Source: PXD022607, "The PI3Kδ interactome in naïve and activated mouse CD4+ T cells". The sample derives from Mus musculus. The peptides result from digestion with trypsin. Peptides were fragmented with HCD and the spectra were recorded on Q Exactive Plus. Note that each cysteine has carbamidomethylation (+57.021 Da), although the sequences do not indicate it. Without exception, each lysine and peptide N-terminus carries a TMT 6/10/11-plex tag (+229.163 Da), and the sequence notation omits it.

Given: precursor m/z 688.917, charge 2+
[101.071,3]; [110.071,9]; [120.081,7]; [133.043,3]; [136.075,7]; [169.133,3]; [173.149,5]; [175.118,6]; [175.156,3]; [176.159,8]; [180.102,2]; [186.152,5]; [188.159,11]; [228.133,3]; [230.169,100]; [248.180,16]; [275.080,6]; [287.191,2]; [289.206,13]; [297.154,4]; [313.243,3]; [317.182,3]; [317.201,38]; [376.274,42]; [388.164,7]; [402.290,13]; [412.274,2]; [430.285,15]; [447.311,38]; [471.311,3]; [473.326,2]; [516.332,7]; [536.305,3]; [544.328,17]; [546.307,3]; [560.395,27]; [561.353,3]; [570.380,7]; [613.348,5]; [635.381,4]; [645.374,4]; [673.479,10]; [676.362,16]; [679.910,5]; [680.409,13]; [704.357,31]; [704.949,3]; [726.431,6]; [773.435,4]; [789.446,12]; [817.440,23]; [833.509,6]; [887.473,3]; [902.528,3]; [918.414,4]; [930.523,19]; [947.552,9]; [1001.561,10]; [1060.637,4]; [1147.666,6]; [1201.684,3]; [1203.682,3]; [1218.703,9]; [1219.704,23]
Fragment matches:
| m/z | ion |
|---|---|
| 376.274 | y1 |
| 447.311 | y2 |
| 560.395 | y3 |
| 673.479 | y4 |
| 833.509 | y5 |
| 947.552 | y6 |
| 1060.637 | y7 |
| 317.201 | b1 |
| 430.285 | b2 |
| 544.328 | b3 |
| 704.357 | b4 |
| 817.440 | b5 |
| 930.523 | b6 |
| 1001.561 | b7 |
| 412.274 | b2-H2O |
| 289.206 | a1 |
| 402.290 | a2 |
| 516.332 | a3 |
| 676.362 | a4 |
| 789.446 | a5 |
| 902.528 | a6 |
| 679.910 | precursor-H2O^2 |
| 680.409 | precursor-NH3^2 |
| 228.133 | int. LN |
| 275.080 | int. NC |
| 388.164 | int. LNC |
| 133.043 | imm C(cam) |
| 230.169 | tag ion |
Rank 1: SLNCIIAK (prob. 99%)
Molecular formula: C55[13C]8H111N13[15N]2O16S
Calculated monoisotopic mass: 1375.8263 Da
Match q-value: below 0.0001
Species: Mus musculus